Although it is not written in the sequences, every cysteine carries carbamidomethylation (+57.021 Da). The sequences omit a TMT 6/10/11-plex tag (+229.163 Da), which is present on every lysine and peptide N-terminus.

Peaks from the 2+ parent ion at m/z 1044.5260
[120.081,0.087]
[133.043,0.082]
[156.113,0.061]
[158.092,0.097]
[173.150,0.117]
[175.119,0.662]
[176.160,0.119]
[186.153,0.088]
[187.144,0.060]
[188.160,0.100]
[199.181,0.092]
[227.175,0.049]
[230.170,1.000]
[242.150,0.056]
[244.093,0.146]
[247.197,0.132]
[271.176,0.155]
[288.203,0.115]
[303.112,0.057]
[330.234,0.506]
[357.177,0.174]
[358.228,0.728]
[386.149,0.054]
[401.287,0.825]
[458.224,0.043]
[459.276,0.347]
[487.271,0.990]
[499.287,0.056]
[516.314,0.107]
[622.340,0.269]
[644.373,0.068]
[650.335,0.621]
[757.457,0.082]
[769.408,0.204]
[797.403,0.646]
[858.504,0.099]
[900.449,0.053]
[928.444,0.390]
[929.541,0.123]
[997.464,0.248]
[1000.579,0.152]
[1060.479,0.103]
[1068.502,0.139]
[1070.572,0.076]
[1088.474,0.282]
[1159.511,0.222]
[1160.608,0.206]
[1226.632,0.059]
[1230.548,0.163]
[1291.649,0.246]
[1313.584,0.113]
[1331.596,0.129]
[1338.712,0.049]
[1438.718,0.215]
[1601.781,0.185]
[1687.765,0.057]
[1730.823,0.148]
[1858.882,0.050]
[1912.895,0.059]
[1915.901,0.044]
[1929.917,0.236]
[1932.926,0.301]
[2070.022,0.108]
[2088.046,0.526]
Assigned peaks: 175.119: y1 +R, 288.203: y2 +I, 401.287: y3 +I, 516.314: y4 +D, 644.373: y5 +Q, 757.457: y6 +L, 858.504: y7 +T, 929.541: y8 +A, 1000.579: y9 +A, 1160.608: y10 +C, 1291.649: y11 +M, 1438.718: y12 +F, 1601.781: y13 +Y, 1730.823: y14 +E, 358.228: b1 +Q, 487.271: b2 +E, 650.335: b3 +Y, 797.403: b4 +F, 928.444: b5 +M, 1088.474: b6 +C, 1159.511: b7 +A, 1230.548: b8 +A, 1331.596: b9 +T, 1687.765: b12 +LQD, 158.092: y1-NH3, 271.176: y2-NH3, 499.287: y4-NH3, 1313.584: b9-H2O, 330.234: a1, 459.276: a2, 622.340: a3, 769.408: a4, 900.449: a5, 1060.479: a6, 2088.046: precursor, 199.181: II-CO internal, 227.175: II internal, 242.150: LQ internal, 244.093: QD internal, 303.112: CAA internal, 357.177: LQD internal, 458.224: TLQD internal, 120.081: Imm-F, 133.043: Imm-C(cam), 230.170: whole tag
Call: QEYFMCAATLQDIIR (prob. 0.99)
Formula: C89[13C]4H147N22[15N]O27S2
Monoisotopic mass: 2087.0383 Da
Error: -0.4 ppm
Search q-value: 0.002
Neutral mass: 2087.037 Da

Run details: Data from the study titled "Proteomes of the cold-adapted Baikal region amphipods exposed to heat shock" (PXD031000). Conditions of this sample: organism: Eulimnogammarus cyaneus; material: whole body; mixed conditions: heat shock (24.6 °C, 24 h), control 6 °C before and after exposition, pooled reference. Proteins were cut into peptides with trypsin. Analysis was carried out on Q Exactive. Charge deconvolution was applied to those fragments whose charge was readable.